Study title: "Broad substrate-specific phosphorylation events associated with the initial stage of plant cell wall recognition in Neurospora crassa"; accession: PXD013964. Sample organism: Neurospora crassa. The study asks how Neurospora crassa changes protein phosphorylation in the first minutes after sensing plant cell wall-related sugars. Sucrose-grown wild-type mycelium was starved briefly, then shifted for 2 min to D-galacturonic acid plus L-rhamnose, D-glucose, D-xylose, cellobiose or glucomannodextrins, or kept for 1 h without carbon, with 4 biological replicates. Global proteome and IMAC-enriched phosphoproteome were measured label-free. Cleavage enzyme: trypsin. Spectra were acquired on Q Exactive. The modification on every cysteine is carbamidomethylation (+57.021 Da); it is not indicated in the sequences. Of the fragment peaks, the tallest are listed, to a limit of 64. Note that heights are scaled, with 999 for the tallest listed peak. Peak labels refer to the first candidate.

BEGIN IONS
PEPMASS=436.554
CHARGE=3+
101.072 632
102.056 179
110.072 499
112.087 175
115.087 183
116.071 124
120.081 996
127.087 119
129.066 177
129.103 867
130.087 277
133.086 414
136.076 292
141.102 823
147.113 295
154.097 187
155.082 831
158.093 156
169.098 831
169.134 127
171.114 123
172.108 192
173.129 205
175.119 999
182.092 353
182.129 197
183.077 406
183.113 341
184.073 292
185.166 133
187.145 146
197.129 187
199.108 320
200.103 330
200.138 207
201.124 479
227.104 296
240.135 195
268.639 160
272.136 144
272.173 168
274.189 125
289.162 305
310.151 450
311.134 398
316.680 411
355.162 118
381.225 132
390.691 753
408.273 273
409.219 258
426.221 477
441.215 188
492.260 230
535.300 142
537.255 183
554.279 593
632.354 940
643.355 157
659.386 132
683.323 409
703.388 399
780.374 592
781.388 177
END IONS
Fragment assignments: 175.119 [y1] | 289.162 [y2] | 426.221 [y3] | 554.279 [y4] | 683.323 [y5] | 780.374 [y6] | 390.691 [y6++] | 441.215 [y7++] | 200.103 [b2] | 158.093 [y1-NH3] | 272.136 [y2-NH3] | 537.255 [y4-NH3] | 182.092 [b2-H2O] | 183.077 [b2-NH3] | 310.151 [b3-H2O] | 311.134 [b3-NH3] | 409.219 [b4-H2O] | 101.072 [a1] | 172.108 [a2] | 355.162 [int(PEQ)] | 102.056 [imm E] | 110.072 [imm H] | 112.087 [imm R-NH3]
Potential peptides:
1) QAQVTPEQHNR: 0.99
Elemental formula: C53H86N20O19; Calculated monoisotopic mass: 1306.6378 Da; Matched intensity: 40%; Bond coverage: 8 of 10; Protein match: 5-methyltetrahydropteroyltriglutamate--homocysteine S-methyltransferase (met-8, Q1K5P6); Position in protein: 406-416; Protein's organism: Neurospora crassa; Observed mass: 1306.640 Da